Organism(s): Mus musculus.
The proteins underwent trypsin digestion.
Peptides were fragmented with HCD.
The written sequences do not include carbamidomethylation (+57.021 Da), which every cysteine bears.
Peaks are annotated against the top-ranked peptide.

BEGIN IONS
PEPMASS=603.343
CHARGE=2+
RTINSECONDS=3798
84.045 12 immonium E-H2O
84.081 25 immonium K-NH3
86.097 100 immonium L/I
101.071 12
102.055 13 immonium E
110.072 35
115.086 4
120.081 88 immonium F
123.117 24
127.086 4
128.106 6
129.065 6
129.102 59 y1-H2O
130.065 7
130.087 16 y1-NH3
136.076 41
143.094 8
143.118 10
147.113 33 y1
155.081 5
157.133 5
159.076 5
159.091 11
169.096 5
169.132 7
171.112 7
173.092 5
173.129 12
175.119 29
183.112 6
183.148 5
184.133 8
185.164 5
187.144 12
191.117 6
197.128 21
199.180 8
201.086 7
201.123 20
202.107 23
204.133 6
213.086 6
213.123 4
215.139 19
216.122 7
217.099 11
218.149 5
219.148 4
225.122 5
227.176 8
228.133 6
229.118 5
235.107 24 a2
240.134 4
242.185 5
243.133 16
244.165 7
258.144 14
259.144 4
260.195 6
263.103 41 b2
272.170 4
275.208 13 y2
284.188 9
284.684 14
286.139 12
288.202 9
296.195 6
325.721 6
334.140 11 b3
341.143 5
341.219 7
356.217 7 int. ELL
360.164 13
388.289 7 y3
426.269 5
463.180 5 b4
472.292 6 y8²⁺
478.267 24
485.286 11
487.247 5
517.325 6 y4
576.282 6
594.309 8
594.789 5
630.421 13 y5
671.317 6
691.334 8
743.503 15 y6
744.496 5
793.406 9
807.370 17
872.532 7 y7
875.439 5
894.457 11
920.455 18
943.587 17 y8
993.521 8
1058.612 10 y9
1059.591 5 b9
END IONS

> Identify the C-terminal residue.
Lysine, written K.

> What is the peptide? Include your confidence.
FDAELLEIKK 99%
Likely interfering peptide: ITVTSEVPFSK (2+, m/z 604.33): 215.139 (b2); 478.267 (y4); 793.406 (y7); 894.457 (y8); 993.521 (y9)